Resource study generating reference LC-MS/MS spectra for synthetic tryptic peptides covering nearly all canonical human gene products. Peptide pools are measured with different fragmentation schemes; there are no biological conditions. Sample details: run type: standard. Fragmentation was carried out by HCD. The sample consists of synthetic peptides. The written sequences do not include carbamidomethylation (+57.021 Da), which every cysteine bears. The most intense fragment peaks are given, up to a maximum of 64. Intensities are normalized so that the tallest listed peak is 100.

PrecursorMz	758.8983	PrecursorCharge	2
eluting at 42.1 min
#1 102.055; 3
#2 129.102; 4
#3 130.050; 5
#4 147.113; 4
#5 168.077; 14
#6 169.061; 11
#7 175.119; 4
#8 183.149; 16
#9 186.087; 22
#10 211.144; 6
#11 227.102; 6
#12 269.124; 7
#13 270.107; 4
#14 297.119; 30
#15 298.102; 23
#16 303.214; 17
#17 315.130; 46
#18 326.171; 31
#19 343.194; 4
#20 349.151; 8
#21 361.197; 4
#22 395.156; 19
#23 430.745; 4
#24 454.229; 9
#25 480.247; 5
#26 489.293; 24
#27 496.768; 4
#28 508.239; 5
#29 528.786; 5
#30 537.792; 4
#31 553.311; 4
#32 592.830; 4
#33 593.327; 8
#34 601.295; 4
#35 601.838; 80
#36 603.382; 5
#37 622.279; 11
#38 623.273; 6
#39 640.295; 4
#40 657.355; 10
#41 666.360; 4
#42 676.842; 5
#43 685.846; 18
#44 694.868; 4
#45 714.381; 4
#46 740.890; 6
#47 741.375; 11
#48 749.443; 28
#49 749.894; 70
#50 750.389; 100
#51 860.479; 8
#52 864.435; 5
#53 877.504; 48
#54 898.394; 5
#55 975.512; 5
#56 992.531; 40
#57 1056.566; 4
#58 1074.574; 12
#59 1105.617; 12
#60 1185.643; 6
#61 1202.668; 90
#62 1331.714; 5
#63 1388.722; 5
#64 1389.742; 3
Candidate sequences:
1) QGEPLDQFLWRK | 99%
Modifications: none
Theoretical neutral mass: 1515.7834 Da
Precursor mass error: -0.9 ppm
Backbone bonds with an ion: 10 of 11
Neutral mass: 1515.782 Da
Residues the ladder does not order: F8-L9
What each peak is:
102.055 imm(E)
129.102 y1-18
147.113 y1
168.077 b2-18
169.061 b2-17
183.149 internal-PL-28
186.087 b2
211.144 internal-PL
227.102 internal-EP
297.119 b3-18
298.102 b3-17
303.214 y2
315.130 b3
326.171 internal-PLD
395.156 b4-17
430.745 y6-17^2
454.229 internal-PLDQ
489.293 y3
496.768 y7^2
508.239 b5-17
553.311 y8^2
592.830 y9-18^2
593.327 y9-17^2
601.295 internal-PLDQF
601.838 y9^2
622.279 b6-18
623.273 b6-17
640.295 b6
657.355 y10-18^2
666.360 y10^2
676.842 b11-18^2
685.846 b11^2
694.868 y11^2
714.381 internal-PLDQFL
749.443 y5
749.894 precursor-18^2
750.389 precursor-17^2
860.479 y6-17
877.504 y6
898.394 b8-17
975.512 y7-17
992.531 y7
1105.617 y8
1185.643 y9-17
1202.668 y9
1331.714 y10
1388.722 y11